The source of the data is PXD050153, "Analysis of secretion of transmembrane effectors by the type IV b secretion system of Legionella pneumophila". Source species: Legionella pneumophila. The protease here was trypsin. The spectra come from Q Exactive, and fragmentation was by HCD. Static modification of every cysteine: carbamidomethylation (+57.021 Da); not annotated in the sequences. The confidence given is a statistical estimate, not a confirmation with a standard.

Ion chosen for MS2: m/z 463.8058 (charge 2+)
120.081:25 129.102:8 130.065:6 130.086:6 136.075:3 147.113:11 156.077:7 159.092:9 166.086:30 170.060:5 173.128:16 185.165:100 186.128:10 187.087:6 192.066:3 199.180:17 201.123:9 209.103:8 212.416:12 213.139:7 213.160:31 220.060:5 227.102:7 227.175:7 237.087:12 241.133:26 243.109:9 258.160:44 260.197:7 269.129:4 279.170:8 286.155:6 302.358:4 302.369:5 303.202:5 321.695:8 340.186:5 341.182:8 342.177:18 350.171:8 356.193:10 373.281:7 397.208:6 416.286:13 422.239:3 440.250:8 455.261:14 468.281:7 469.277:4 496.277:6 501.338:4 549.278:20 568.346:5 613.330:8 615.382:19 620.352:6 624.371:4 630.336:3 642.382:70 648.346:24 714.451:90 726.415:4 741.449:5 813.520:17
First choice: LVVNQLLK [firm, 99%]
Modifications: none
Calculated monoisotopic mass: 925.5961 Da
Share of listed intensity explained: 39%
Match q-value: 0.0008
Measured neutral mass: 925.597 Da
Ions assigned: a2 at 185.165, y6 at 714.451, b2 at 213.160, y5 at 615.382, int. VNQ at 342.177, y7 at 813.520, int. VNQL at 455.261, y1 at 147.113, int. NQL at 356.193, y1-H2O at 129.102, y3 at 373.281, y2 at 260.197, y1-NH3 at 130.086, int. NQLL at 469.277, y4 at 501.338